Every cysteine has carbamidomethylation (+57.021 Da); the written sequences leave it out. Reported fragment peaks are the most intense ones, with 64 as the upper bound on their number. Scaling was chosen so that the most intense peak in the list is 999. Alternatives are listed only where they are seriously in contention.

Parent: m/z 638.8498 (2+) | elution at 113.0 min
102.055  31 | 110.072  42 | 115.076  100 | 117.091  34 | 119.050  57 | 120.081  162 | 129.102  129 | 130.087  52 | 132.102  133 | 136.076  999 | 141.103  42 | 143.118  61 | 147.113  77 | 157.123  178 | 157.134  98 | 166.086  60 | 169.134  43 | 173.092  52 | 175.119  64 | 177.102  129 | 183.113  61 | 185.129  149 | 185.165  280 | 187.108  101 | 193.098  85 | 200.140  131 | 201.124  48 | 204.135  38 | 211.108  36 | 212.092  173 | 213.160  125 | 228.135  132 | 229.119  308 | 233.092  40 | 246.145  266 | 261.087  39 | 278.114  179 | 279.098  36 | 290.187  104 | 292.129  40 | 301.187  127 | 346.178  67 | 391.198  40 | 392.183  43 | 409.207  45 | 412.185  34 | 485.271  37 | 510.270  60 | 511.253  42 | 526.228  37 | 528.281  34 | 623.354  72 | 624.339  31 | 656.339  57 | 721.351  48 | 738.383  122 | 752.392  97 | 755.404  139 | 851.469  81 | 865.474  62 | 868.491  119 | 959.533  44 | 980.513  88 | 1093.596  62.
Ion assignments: 132.102 y1, 246.145 y2, 409.207 y3, 213.160 b2, 528.281 b6, 755.404 b8, 868.491 b9, 228.135 y2-H2O, 229.119 y2-NH3, 391.198 y3-H2O, 392.183 y3-NH3, 510.270 b6-H2O, 511.253 b6-NH3, 623.354 b7-H2O, 624.339 b7-NH3, 738.383 b8-NH3, 851.469 b9-NH3, 185.165 a2, 278.114 int YN, 136.076 imm. Y
Candidate sequences:
#1 IVGNSGLNIYNL [high]
Formula: C57H93N15O18
Precursor mass error: +2.1 ppm
Matched intensity: 50%
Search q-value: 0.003
Source protein: Lysosomal protective protein (CTSA, P10619)
Protein's organism: Homo sapiens
Termini: one end was not made by the enzyme

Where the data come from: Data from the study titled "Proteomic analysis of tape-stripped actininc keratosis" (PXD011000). Source species: Homo sapiens. The sample: material: skin stratum corneum (tape strip); clinical group: actinic keratosis lesion. Protease used: trypsin. Spectra from Q Exactive, fragmentation method HCD.